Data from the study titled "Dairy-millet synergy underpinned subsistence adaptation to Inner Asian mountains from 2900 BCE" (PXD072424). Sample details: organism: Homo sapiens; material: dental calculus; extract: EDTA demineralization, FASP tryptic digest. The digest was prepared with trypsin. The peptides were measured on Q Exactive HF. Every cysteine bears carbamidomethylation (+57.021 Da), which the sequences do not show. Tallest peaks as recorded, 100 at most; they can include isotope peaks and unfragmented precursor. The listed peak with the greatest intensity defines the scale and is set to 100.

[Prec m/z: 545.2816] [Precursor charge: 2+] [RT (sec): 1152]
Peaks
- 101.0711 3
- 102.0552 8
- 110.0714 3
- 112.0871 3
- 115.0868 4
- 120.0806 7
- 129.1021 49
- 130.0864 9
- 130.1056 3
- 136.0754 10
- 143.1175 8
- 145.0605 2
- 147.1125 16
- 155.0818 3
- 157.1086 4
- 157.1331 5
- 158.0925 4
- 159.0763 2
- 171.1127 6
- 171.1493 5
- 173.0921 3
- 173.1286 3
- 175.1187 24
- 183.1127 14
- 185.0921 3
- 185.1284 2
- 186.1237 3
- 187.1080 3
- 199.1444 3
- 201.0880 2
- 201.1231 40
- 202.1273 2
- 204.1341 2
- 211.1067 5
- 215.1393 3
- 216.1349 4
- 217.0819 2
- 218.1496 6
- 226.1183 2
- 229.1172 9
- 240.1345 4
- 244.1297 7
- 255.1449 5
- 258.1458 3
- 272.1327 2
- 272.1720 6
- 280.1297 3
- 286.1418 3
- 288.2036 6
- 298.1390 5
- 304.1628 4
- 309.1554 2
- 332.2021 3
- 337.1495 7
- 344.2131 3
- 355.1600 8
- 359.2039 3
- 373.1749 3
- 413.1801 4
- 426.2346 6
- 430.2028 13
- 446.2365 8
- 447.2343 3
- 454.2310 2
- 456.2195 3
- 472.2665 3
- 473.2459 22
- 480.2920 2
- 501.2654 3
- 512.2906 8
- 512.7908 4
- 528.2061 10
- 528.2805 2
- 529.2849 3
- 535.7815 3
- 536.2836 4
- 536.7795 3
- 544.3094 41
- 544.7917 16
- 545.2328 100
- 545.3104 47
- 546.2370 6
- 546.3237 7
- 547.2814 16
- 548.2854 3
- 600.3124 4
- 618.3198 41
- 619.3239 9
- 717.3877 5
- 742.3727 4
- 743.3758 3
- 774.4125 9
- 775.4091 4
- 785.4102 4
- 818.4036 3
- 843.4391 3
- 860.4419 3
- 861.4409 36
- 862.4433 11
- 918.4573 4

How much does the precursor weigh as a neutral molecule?
1088.549 Da, the result of (m/z minus 1.00728) times 2.

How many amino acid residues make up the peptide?
It contains 11 residues.

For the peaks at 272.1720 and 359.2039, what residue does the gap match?
Spacing 87.0319 -> serine (S), residue mass 87.0320.

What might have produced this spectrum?
EVSGVATSSPR (0.99)

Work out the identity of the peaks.
y1 = 175.1187; y2 = 272.1720; y3 = 359.2039; y4 = 446.2365; y5 = 547.2814; y6 = 618.3198; y7 = 717.3877; y8 = 774.4125; y9 = 861.4409; b2 = 229.1172; b4 = 373.1749; y1-H2O = 157.1086; y1-NH3 = 158.0925; y2-NH3 = 255.1449; y6-H2O = 600.3124; y9-H2O = 843.4391; b2-H2O = 211.1067; b3-H2O = 298.1390; b4-H2O = 355.1600; b5-H2O = 454.2310; a1 = 102.0552; a2 = 201.1231; VSG-H2O internal = 226.1183; VSG internal = 244.1297; immonium R-NH3 = 112.0871; a2 13C = 202.1273; y5 13C = 548.2854; y6 13C = 619.3239; y8 13C = 775.4091; y9 13C = 862.4433

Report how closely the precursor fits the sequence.
The calculated m/z comes out at 545.2804, for an error of +2.2 ppm.

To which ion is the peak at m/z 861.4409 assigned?
The ion observed at m/z 861.4409 is y9. It represents the last 9 residues (SGVATSSPR), charge 1+.

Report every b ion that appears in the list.
b2 and b4.